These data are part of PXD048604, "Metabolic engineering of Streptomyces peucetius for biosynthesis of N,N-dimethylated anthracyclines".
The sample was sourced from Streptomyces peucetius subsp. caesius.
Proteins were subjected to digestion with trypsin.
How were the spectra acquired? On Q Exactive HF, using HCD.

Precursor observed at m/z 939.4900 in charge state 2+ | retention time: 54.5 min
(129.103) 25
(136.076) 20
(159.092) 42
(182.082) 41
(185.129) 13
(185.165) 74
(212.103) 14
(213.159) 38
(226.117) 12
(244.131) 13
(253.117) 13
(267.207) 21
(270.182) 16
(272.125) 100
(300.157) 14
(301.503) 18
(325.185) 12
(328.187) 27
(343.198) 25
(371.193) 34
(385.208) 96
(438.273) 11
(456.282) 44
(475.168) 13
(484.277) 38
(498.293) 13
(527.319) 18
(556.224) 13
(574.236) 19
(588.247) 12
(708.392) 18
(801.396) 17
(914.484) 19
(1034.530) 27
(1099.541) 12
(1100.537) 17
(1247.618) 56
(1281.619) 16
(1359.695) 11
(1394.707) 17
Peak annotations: 136.076 [Imm-Y], 182.082 [y1+], 185.165 [a2+], 213.159 [b2+], 253.117 [y2+], 270.182 [GVI internal], 272.125 [VDG internal], 300.157 [VEA internal], 328.187 [b3+], 343.198 [DVK internal], 371.193 [VDGV internal], 385.208 [b4+], 456.282 [a5+], 475.168 [TEED internal], 484.277 [b5+], 708.392 [y6+], 1281.619 [y11+], 1394.707 [y12+]
Rank 1: IVDGVITEEDVKVVEAY
Conf.: confident
Competing matches: n/a
Mods: none
Theoretical neutral mass: 1876.9670 Da
Stretches of unproven order: I1-V2, T7-V11, K12-E15